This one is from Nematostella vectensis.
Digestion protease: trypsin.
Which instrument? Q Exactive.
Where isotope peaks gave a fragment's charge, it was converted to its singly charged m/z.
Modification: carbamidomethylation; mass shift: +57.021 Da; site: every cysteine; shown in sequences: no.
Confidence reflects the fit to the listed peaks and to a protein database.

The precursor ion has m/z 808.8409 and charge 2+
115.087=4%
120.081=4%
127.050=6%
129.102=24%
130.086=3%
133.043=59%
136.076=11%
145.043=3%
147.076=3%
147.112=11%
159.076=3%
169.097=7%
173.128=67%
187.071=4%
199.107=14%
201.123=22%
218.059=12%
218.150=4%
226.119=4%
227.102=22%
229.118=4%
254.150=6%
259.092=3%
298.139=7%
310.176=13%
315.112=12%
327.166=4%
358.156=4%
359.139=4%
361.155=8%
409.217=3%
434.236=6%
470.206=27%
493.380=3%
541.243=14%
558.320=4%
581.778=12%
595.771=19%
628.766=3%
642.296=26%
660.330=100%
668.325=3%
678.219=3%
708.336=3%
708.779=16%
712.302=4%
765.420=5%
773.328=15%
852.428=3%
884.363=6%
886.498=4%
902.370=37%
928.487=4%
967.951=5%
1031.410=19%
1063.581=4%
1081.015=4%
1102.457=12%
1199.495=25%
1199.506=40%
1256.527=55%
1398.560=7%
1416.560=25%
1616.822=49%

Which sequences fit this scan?
SICGPAEEMTACYK 99%

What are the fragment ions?
129.102 is y1-H2O; 130.086 is y1-NH3; 133.043 is Imm-C(cam); 136.076 is Imm-Y; 147.112 is y1; 169.097 is internal-PA; 173.128 is a2; 201.123 is b2; 218.059 is internal-CG; 226.119 is internal-GPA; 259.092 is internal-EE; 298.139 is internal-PAE; 310.176 is y2; 315.112 is internal-CGP; 361.155 is b3; 470.206 is y3; 541.243 is y4; 628.766 is y11^2+; 642.296 is y5; 708.779 is y12^2+; 773.328 is y6; 884.363 is y7-H2O; 902.370 is y7; 1031.410 is y8; 1102.457 is y9; 1199.506 is y10; 1256.527 is y11; 1398.560 is y12-H2O; 1416.560 is y12

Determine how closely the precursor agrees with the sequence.
Theoretical m/z 808.8413; mass error -0.5 ppm.